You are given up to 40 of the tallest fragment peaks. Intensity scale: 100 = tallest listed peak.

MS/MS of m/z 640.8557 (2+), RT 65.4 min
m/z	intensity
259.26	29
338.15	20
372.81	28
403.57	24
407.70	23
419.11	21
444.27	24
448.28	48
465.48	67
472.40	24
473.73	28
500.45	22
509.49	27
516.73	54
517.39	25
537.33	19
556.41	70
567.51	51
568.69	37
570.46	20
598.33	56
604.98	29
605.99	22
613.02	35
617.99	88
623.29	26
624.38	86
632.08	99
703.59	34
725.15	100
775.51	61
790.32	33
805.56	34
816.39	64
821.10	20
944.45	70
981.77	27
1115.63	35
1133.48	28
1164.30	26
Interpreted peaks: 465.48 (y5), 725.15 (y7), 556.41 (b5), 703.59 (b6), 816.39 (b7), 944.45 (b8), 1115.63 (b11), 632.08 (parent-H2O 2+)
Peptide: LPVVFFIQGGGF (0.55); alternatively LPVVFFLQGGGF (0.10)
The I/L forms fit the peaks equally well.

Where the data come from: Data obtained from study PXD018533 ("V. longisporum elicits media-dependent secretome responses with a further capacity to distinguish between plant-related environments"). The sample derives from Verticillium longisporum. Recorded for this sample: strain: Vl43; material: culture supernatant (exoproteome); medium: simulated xylem medium; time: 4 days in test medium after 4 days pre-culture. The proteins were cleaved with trypsin. Note that the data were acquired on LTQ Orbitrap Velos with CID fragmentation. Fragment m/z values are accurate only to about 0.5.